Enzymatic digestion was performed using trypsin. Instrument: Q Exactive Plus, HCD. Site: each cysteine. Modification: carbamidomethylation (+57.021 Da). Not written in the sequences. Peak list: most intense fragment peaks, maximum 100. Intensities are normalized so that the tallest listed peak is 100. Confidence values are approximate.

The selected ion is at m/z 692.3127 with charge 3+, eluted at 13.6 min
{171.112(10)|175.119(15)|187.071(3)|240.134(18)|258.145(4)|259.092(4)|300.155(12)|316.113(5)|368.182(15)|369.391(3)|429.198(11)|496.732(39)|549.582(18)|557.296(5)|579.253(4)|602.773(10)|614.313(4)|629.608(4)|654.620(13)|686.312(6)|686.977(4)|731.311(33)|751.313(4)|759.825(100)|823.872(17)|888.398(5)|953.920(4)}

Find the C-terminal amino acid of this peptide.
R, that is, arginine.

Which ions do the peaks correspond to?
y14^2 at 759.825, y9^2 at 496.732, y13^2 at 731.311, internal EK-18 at 240.134, y15^2 at 823.872, y6^2 at 368.182, y1 at 175.119, y18^3 at 654.620, b3 at 300.155, b4 at 429.198, y11^2 at 602.773, b2 at 171.112, parent-18^3 at 686.312, y16^2 at 888.398, internal GEE at 316.113, b5 at 557.296, y5 at 579.253, internal EK at 258.145, y14-17^2 at 751.313, b6 at 614.313, internal EE at 259.092, internal GE at 187.071

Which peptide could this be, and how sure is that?
LGEEKGPCPDAADRGSMER
Certainty: firm, 99%